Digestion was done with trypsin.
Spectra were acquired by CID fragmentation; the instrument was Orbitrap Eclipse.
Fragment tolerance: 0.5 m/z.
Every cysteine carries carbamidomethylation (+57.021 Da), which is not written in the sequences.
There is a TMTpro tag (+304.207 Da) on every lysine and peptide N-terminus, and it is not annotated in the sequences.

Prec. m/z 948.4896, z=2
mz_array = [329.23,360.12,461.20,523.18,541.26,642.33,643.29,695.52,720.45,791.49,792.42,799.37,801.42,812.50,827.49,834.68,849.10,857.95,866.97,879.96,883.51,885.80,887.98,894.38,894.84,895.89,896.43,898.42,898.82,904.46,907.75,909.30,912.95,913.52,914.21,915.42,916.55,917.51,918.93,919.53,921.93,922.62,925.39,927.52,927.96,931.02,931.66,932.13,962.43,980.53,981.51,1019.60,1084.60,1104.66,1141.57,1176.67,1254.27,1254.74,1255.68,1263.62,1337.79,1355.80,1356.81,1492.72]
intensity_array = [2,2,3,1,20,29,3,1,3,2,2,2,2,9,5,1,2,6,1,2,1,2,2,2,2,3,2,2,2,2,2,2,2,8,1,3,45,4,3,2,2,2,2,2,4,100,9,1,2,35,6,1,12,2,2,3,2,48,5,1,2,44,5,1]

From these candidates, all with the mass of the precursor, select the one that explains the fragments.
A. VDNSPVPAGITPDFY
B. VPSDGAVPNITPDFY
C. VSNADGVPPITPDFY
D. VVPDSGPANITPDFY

Option A. The b and y ions that match come to 15 for A, 8 for B, 8 for C and 7 for D.

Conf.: high
Fragment annotation: b10 1254.74 | b6 916.55 | b11 1355.80 | y9 980.53 | y5 642.33 | y4 541.26 | b8 1084.60 | y7 812.50 | y9 M+1 981.51 | b11 M+1 1356.81 | b10 M+1 1255.68 | b6 M+1 917.51 | b4 720.45 | y5 M+1 643.29 | y11 1176.67 | b5-18 799.37 | y2 329.23